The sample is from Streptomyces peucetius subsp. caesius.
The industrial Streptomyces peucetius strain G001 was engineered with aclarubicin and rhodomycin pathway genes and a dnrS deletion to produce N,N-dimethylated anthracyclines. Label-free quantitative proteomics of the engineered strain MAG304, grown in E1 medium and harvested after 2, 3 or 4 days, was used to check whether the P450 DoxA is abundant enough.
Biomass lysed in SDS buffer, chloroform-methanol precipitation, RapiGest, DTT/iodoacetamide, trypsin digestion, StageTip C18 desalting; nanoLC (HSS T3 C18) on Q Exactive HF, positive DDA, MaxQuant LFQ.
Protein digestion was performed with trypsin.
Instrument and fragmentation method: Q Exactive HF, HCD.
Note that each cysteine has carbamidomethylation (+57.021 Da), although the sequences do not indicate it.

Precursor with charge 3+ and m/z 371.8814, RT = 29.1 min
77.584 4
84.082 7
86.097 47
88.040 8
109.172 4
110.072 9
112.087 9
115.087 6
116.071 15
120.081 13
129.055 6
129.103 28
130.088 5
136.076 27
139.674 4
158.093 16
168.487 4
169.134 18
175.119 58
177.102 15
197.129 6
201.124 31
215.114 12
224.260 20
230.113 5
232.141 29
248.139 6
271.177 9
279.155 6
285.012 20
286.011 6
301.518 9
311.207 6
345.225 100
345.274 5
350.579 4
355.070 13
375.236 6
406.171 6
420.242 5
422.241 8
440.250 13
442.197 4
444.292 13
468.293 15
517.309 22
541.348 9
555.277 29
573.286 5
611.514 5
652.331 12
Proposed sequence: ESKLDPVIGR [high, 99%]
Modified residues: none
Chemical formula: C48H84N14O16
Error: +3.0 ppm
Backbone bonds with an ion: 5 of 9
From protein: ATP-dependent Clp protease ATP-binding subunit (OGH68_20580, A0ABY6ICN5)
Residues: 180-189
Observed mass: 1112.622 Da
Residues whose order the peaks leave open: E1-D5
Assigned peaks:
77.584 4 ?
84.082 7 Imm-K-NH3
86.097 47 Imm-L/I
88.040 8 Imm-D
109.172 4 ?
110.072 9 ?
112.087 9 Imm-R-NH3
115.087 6 ?
116.071 15 ?
120.081 13 ?
129.055 6 ?
129.103 28 ?
130.088 5 ?
136.076 27 ?
139.674 4 ?
158.093 16 y1-NH3
168.487 4 ?
169.134 18 int(PV-CO)
175.119 58 y1
177.102 15 ?
197.129 6 int(PV)
201.124 31 ?
215.114 12 y2-NH3
224.260 20 ?
230.113 5 ?
232.141 29 y2
248.139 6 ?
271.177 9 y5++
279.155 6 ?
285.012 20 ?
286.011 6 ?
301.518 9 ?
311.207 6 ?
345.225 100 y3
345.274 5 ?
350.579 4 ?
355.070 13 ?
375.236 6 ?
406.171 6 ?
420.242 5 ?
422.241 8 ?
440.250 13 b4-H2O
442.197 4 ?
444.292 13 y4
468.293 15 ?
517.309 22 ?
541.348 9 y5
555.277 29 b5-H2O
573.286 5 b5
611.514 5 ?
652.331 12 b6-H2O